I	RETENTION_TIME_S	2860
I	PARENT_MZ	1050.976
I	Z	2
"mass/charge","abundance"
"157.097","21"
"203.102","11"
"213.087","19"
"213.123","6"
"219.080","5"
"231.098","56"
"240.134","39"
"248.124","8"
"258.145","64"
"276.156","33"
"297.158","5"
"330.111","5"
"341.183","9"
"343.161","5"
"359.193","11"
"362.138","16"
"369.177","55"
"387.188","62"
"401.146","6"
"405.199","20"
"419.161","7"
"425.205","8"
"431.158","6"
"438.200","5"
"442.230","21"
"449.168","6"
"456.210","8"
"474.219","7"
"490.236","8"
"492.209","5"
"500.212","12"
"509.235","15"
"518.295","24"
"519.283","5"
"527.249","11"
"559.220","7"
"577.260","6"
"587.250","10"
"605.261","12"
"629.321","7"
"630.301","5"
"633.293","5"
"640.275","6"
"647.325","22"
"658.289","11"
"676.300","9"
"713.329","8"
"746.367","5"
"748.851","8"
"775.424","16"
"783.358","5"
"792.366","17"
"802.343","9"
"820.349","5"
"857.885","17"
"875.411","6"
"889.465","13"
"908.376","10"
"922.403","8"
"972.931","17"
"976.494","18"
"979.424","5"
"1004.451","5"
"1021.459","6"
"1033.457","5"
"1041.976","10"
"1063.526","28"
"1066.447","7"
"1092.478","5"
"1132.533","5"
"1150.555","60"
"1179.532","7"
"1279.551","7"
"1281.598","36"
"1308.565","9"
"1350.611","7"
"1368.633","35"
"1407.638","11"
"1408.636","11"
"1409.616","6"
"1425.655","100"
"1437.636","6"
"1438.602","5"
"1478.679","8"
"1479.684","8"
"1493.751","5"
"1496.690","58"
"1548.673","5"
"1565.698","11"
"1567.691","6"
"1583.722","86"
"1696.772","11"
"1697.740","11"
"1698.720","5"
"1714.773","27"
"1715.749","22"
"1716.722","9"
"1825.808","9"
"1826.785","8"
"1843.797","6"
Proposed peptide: GVTEMSAGSMSSSNKELEEK
ID confidence: high
Intensity explained: 76%
Bond coverage: 16 of 19
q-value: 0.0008
Source protein: Low molecular mass lipoprotein 4 (LP4, Q00801)
Position in protein: 17-36
Taxon: Bombyx mori
Order taken from the database: G1-V2, E16-L17, E19-K20
Assignments: 276.156 is y2, 405.199 is y3, 647.325 is y5, 775.424 is y6, 889.465 is y7, 976.494 is y8, 1063.526 is y9, 1150.555 is y10, 1281.598 is y11, 1368.633 is y12, 1425.655 is y13, 713.329 is y13^2+, 1496.690 is y14, 748.851 is y14^2+, 1583.722 is y15, 792.366 is y15^2+, 1714.773 is y16, 857.885 is y16^2+, 1843.797 is y17, 922.403 is y17^2+, 972.931 is y18^2+, 157.097 is b2, 258.145 is b3, 387.188 is b4, 605.261 is b6, 676.300 is b7, 820.349 is b9, 1825.808 is b18, 629.321 is y5-H2O, 630.301 is y5-NH3, 1350.611 is y12-H2O, 1407.638 is y13-H2O, 1408.636 is y13-NH3, 1478.679 is y14-H2O, 783.358 is y15-H2O^2+, 1697.740 is y16-NH3, 1826.785 is y17-NH3, 240.134 is b3-H2O, 369.177 is b4-H2O, 587.250 is b6-H2O, 658.289 is b7-H2O, 802.343 is b9-H2O, 359.193 is a4, 1041.976 is parent-H2O^2+, 203.102 is int. TE-CO, 213.087 is int. TE-H2O, 219.080 is int. MS, 231.098 is int. TE, 362.138 is int. TEM, 419.161 is int. EMSA, 449.168 is int. TEMS, 1479.684 is y14-H2O iso1

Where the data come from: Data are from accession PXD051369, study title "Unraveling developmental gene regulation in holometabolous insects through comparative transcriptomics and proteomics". Organism of origin: Bombyx mori. Recorded for this sample: material: whole animal; time: egg, freshly laid (white); stage: egg. Digestion of the proteins employed trypsin. Acquisition: HCD on Orbitrap Exploris 480.